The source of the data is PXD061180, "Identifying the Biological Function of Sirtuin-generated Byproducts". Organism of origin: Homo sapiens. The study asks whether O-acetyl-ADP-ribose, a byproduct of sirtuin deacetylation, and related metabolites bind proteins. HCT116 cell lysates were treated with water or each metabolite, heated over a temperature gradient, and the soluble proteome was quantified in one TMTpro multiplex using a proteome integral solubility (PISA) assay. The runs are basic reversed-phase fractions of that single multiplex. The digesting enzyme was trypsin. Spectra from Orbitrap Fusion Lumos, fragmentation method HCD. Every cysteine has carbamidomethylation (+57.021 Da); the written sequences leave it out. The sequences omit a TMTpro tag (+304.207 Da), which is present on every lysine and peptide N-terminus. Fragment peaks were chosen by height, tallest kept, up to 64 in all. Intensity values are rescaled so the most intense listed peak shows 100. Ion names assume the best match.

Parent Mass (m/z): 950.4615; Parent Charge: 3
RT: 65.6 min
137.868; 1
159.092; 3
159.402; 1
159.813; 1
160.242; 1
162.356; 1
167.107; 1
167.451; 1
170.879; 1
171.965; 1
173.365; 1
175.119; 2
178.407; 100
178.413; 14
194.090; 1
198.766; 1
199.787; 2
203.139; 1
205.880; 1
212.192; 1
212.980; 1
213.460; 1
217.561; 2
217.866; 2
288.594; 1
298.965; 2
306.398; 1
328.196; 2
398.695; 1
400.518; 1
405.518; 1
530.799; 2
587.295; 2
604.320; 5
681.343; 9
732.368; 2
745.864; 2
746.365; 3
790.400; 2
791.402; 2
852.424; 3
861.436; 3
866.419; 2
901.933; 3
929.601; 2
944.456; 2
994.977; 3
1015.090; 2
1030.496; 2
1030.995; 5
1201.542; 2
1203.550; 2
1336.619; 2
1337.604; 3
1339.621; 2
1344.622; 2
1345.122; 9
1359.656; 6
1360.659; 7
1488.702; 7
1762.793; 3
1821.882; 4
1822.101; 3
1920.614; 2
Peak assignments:
175.119,y1 +R
604.320,y5
790.400,y6 +W
861.436,y7 +A
1359.656,y12
1488.702,y13 +E
681.343,b10^2
745.864,b11^2 +E
866.419,b14^2 +PGS
901.933,b15^2 +A
994.977,b16^2 +W
1030.496,b17^2 +A
587.295,y5-NH3
944.456,precursor-H2O^3
159.092,imm W
746.365,b11^2 13C
1360.659,y12 13C
First choice: GASRPWEGTDEPGSAWAWPGFQR [high, 90%]
Molecular formula: C123[13C]7H182N34[15N]2O37
Calculated monoisotopic mass: 2848.3642 Da
Explained intensity: 24%
Bond coverage: 8 of 22
Measured neutral mass: 2848.363 Da